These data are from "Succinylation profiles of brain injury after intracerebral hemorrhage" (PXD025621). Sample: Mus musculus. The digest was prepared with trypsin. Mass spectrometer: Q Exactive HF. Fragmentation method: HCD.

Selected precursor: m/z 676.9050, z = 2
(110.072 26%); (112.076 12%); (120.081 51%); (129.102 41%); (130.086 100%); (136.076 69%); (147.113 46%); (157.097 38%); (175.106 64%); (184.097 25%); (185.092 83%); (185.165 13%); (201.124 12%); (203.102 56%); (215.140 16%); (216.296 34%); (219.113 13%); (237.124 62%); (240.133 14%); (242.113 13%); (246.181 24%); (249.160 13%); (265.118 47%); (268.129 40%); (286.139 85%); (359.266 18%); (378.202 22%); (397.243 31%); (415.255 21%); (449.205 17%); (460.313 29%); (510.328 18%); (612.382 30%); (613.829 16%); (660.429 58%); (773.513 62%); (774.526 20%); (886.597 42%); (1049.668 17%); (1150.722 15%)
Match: TTTYLISLTLVK
Chance of being right: 99%
PTMs: none | Backbone bonds with an ion: 9 of 11
Fragment ions: y1 (147.11), y2 (246.18), y3 (359.27), y4 (460.31), y6 (660.43), y7 (773.51), y8 (886.60), y9 (1049.67), b2 (203.10), y1-H2O (129.10), y1-NH3 (130.09), b2-H2O (185.09), b3-H2O (286.14), b4-H2O (449.21), a2 (175.11), int IS (201.12), int LT (215.14), int TY-CO (237.12), int TY (265.12), int TYL (378.20), int ISLT (415.26), Imm-Y (136.08)